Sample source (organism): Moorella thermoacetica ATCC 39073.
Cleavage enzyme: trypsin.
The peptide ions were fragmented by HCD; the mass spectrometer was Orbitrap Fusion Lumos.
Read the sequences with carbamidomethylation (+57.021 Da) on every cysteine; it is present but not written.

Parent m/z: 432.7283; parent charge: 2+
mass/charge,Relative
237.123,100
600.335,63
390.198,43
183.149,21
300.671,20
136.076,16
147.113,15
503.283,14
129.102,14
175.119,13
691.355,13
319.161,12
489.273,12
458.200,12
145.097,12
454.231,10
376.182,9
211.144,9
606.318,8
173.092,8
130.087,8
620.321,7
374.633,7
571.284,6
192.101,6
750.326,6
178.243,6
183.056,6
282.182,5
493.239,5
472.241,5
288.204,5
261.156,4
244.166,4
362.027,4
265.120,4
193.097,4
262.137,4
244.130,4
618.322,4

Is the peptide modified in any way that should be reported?
No, none.

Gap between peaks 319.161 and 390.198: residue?
The spacing comes out at 71.037. That corresponds to alanine (A), residue mass 71.037.

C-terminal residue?
Lysine (K)

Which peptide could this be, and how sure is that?
TYPIAGDK (confidence 0.99)

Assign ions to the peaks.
[(147.113, "y1"), (262.137, "y2"), (319.161, "y3"), (390.198, "y4"), (503.283, "y5"), (600.335, "y6"), (300.671, "y6++"), (265.120, "b2"), (129.102, "y1-H2O"), (130.087, "y1-NH3"), (244.130, "y2-H2O"), (237.123, "a2"), (183.149, "int. PI-CO"), (211.144, "int. PI"), (282.182, "int. PIA"), (454.231, "int. PIAGD"), (136.076, "imm Y")]